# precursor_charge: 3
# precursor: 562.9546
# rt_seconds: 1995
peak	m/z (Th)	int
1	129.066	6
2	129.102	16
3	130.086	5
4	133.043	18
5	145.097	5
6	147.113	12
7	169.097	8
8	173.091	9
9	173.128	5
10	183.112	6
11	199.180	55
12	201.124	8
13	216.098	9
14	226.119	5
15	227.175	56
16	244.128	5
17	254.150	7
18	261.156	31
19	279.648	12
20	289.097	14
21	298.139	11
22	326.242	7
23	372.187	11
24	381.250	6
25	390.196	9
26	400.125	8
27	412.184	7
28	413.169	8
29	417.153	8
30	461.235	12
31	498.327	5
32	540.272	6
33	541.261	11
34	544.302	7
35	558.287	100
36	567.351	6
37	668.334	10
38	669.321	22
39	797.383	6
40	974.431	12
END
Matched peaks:
558.287  y5
227.175  b2
199.180  a2
261.156  y2
669.321  y6-NH3
133.043  C(cam) immonium
129.102  y1-H2O
289.097  internal QC(cam)
147.113  y1
974.431  y8
279.648  y5++
461.235  y4
541.261  y5-NH3
298.139  internal PAE
372.187  y3-H2O
668.334  y6-H2O
216.098  internal SQ
390.196  y3
173.091  internal TA
169.097  internal PA
417.153  internal QC(cam)Q
201.124  internal VT
412.184  internal PAEN
326.242  b3
567.351  b6-H2O
797.383  y7-NH3
183.112  internal VT-H2O
540.272  y5-H2O
226.119  internal QP
173.128  internal VT-CO
145.097  internal TA-CO
244.128  y2-NH3
130.086  y1-NH3
498.327  b5
Proposed peptides:
1. LLVTASQC(cam)QQPAENK	99%
Precursor mass error: +0.8 ppm
Share of listed intensity explained: 93%
Protein match: Adenylyl cyclase-associated protein 1 (CAP1, Q01518)
Residues: 86-100
Observed mass: 1685.842 Da
Peptide ends: one end was not made by the enzyme
Order not fixed by the main ion series: T4-A5, S6-Q7, C8-Q10

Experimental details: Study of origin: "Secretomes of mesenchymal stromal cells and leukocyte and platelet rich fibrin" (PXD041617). organism=Homo sapiens. Sample conditions: material: L-PRF conditioned medium; extract: conditioned medium, 3 kDa ultrafiltration. Digestion protease: trypsin. Instrument and fragmentation method: LTQ Orbitrap Elite, HCD.